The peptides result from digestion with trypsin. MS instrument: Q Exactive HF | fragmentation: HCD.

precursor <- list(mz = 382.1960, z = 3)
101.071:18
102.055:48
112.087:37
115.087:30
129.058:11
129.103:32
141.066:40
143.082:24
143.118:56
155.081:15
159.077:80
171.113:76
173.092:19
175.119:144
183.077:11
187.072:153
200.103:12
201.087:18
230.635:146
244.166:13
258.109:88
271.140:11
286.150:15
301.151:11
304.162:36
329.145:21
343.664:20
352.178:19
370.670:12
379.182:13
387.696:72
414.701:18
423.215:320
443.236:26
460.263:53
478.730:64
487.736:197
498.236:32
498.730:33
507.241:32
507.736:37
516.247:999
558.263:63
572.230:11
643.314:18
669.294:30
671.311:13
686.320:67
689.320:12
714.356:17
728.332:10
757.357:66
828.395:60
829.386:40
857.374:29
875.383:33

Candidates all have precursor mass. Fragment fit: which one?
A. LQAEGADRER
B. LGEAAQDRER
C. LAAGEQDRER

Candidate B.

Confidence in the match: high
Fragment ions: 516.247 y9++; 423.215 y7++; 487.736 y8++; 187.072 int GE; 230.635 y3++; 175.119 y1; 258.109 int GEA; 159.077 int GE-CO; 171.113 b2; 387.696 y6++; 686.320 y5-NH3; 757.357 y6-NH3; 478.730 y8-H2O++; 558.263 y4-NH3; 828.395 y7-NH3; 143.118 a2; 460.263 y3; 102.055 imm E; 507.736 y9-NH3++; 112.087 imm R-NH3; 304.162 y2; 507.241 y9-H2O++; 115.087 int AA-CO; 443.236 y3-NH3; 143.082 int AA; 329.145 int GEAA; 343.664 y5-NH3++; 352.178 y5++; 173.092 int EA-CO; 101.071 imm Q; 414.701 y7-NH3++; 201.087 int EA; 286.150 y2-H2O; 379.182 y6-NH3++; 200.103 int AQ; 183.077 int EA-H2O; 271.140 int AAQ